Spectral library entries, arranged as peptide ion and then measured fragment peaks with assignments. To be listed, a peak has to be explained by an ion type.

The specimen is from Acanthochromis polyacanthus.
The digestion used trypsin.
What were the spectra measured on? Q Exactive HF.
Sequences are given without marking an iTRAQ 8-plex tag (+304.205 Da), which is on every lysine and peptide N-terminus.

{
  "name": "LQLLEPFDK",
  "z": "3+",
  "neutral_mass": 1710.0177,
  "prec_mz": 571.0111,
  "x": [101.071, 102.055, 199.181, 217.133, 227.175, 235.108, 243.134, 245.128, 263.101, 305.208, 360.154, 390.298, 418.292, 451.314, 518.359, 546.351, 566.341, 631.441, 659.435, 713.410, 772.520, 810.462, 901.562, 939.509],
  "height": [14, 22, 5, 49, 5, 3, 11, 12, 3, 35, 9, 3, 62, 80, 5, 100, 60, 15, 89, 33, 29, 51, 19, 3],
  "annotation": ["imm Q", "imm E", "internal-LL-CO", "internal-PF-CO", "internal-LL", "internal-FD-CO", "internal-LE", "internal-PF", "internal-FD", "whole tag", "internal-PFD", "a(1)", "b(1)", "y(1)", "a(2)", "b(2)", "y(2)", "a(3)", "b(3)", "y(3)", "b(4)", "y(4)", "b(5)", "y(5)"]
}
Confidence in the match: confident

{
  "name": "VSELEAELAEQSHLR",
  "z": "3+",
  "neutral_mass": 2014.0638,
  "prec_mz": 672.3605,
  "x": [101.071, 102.055, 110.071, 157.133, 158.092, 173.092, 175.119, 183.076, 185.128, 199.071, 201.087, 215.139, 217.081, 225.098, 243.133, 288.202, 305.210, 314.169, 404.278, 425.261, 473.299, 491.309, 512.295, 602.337, 620.353, 623.320, 640.352, 733.438, 751.387, 752.374, 769.394, 823.404, 840.430, 862.480, 933.516, 936.496, 953.518, 1062.558, 1065.539, 1082.557, 1153.598, 1175.633, 1282.626],
  "height": [8, 64, 100, 6, 4, 10, 48, 5, 6, 6, 31, 9, 5, 4, 17, 18, 26, 5, 51, 11, 11, 13, 22, 8, 77, 5, 41, 44, 7, 5, 46, 8, 77, 48, 30, 5, 35, 42, 5, 16, 14, 5, 6],
  "annotation": ["imm Q", "imm E", "imm H", "internal-LA-CO", "y(1)-NH3", "internal-EA-CO", "y(1)", "internal-EA-H2O", "internal-LA", "internal-SE-H2O", "internal-EA", "internal-EL-CO", "internal-SE", "internal-SH", "internal-EL", "y(2)", "whole tag", "internal-LEA", "b(1)", "y(3)", "b(2)-H2O", "b(2)", "y(4)", "b(3)-H2O", "b(3)", "y(5)-NH3", "y(5)", "b(4)", "y(6)-H2O", "y(6)-NH3", "y(6)", "y(7)-NH3", "y(7)", "b(5)", "b(6)", "y(8)-NH3", "y(8)", "b(7)", "y(9)-NH3", "y(9)", "y(10)", "b(8)", "y(11)"]
}
Confidence in the match: confident

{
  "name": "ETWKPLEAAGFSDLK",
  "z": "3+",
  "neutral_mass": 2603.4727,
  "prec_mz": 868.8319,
  "x": [159.091, 305.211, 340.187, 406.259, 411.225, 434.253, 451.316, 517.291, 535.306, 564.399, 577.343, 679.427, 682.415, 693.387, 721.380, 746.937, 766.464, 782.453, 817.975, 846.481, 913.522, 953.518, 970.555, 1021.043, 1041.594, 1112.620, 1153.686, 1223.653, 1241.657, 1433.766, 1451.810],
  "height": [5, 67, 14, 5, 11, 72, 100, 10, 21, 66, 42, 14, 10, 14, 21, 17, 23, 12, 5, 10, 11, 5, 29, 11, 17, 20, 17, 8, 9, 5, 27],
  "annotation": ["imm W", "whole tag", "internal-PLE", "a(1)", "internal-PLEA", "b(1)", "y(1)", "b(2)-H2O", "b(2)", "y(2)", "b(4)++", "y(3)", "b(6)++", "a(3)", "b(3)", "b(7)++", "y(4)", "b(8)++", "b(9)++", "b(10)++", "y(5)", "y(6)-NH3", "y(6)", "b(13)++", "y(7)", "y(8)", "b(4)", "y(9)-H2O", "y(9)", "y(11)-H2O", "y(11)"]
}
Confidence in the match: confident